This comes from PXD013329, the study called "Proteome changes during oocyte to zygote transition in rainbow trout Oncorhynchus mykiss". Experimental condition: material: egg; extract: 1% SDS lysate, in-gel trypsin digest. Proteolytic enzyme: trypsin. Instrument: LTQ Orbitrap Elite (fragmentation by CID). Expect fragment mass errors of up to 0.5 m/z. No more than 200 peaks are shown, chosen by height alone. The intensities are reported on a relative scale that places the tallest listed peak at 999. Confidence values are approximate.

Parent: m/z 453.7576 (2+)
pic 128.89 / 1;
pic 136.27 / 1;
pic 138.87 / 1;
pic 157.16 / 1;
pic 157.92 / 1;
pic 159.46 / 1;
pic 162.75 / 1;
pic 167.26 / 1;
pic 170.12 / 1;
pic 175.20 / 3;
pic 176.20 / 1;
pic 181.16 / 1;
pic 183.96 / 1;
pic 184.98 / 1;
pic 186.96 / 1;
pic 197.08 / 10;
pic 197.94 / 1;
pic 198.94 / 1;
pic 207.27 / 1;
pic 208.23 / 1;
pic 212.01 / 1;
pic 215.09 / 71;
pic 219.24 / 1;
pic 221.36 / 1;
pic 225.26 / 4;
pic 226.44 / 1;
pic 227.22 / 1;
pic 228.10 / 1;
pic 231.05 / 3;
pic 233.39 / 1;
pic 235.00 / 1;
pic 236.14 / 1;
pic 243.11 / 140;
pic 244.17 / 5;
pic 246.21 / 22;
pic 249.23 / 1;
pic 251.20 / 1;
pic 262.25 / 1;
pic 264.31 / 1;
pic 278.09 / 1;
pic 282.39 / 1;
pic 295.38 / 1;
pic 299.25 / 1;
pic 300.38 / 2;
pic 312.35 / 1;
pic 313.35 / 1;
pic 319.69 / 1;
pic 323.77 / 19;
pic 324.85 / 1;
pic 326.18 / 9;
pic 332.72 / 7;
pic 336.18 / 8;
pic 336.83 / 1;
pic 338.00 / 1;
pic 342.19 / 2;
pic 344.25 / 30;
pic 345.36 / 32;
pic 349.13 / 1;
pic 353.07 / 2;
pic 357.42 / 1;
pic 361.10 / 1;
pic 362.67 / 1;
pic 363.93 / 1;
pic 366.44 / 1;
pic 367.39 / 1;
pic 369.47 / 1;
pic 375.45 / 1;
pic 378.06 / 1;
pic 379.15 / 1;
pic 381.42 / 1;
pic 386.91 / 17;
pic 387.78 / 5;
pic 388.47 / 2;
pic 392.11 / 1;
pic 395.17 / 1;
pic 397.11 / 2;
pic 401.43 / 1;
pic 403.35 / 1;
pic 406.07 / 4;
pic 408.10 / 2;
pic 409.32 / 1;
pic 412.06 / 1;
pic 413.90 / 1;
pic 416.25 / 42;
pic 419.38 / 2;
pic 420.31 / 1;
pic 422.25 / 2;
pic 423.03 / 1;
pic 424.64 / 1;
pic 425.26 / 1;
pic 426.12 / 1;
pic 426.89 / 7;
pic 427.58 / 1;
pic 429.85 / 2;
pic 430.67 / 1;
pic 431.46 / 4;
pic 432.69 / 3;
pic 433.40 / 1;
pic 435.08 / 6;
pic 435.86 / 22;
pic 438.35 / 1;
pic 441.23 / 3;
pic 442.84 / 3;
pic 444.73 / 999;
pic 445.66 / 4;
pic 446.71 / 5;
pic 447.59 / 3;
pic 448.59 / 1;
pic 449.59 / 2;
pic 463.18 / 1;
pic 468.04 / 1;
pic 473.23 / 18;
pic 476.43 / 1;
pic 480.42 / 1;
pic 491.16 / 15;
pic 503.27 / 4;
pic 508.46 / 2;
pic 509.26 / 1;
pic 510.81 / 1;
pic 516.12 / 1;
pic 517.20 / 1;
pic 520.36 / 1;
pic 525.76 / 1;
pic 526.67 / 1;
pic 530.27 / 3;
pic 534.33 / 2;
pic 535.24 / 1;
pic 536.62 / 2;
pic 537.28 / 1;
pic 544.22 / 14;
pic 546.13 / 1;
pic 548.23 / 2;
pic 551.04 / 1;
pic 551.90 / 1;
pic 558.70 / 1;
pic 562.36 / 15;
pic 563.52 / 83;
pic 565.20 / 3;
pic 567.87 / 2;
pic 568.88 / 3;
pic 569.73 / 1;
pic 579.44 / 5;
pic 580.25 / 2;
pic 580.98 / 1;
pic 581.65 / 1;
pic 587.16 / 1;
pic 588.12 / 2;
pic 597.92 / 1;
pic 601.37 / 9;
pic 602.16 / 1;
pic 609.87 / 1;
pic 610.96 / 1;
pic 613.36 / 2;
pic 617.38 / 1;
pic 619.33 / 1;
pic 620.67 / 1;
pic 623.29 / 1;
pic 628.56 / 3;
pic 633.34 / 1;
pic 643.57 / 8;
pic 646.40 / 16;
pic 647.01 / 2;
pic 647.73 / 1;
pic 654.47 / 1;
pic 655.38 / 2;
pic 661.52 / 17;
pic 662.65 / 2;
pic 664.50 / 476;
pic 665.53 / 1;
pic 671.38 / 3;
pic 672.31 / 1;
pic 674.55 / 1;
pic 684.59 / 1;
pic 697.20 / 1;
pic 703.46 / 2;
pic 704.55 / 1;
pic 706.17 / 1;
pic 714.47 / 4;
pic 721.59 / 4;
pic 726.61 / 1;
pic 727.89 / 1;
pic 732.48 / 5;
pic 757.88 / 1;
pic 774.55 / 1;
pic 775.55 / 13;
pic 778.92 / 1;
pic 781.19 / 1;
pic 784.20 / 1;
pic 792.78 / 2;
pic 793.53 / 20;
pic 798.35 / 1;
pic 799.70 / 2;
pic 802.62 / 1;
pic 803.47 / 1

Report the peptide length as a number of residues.
8 amino acid residues.

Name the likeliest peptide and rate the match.
IETFAVAR
Est. probability: 0.99

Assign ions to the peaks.
a2 at 215.09 | b2 at 243.11 | y2 at 246.21 | b3 at 344.25 | y3 at 345.36 | y4 at 416.25 | parent-18^2 at 444.73 | y5 at 563.52 | y6 at 664.50 | y6 iso1 at 665.53 | y7 at 793.53

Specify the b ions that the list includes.
b2 and b3.

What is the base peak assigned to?
Identity of m/z 444.73: parent-18^2 - the whole peptide after loss of water.

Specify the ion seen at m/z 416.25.
m/z: 416.25 | Ion: y4 | Description: the last 4 residues (AVAR), charge 1+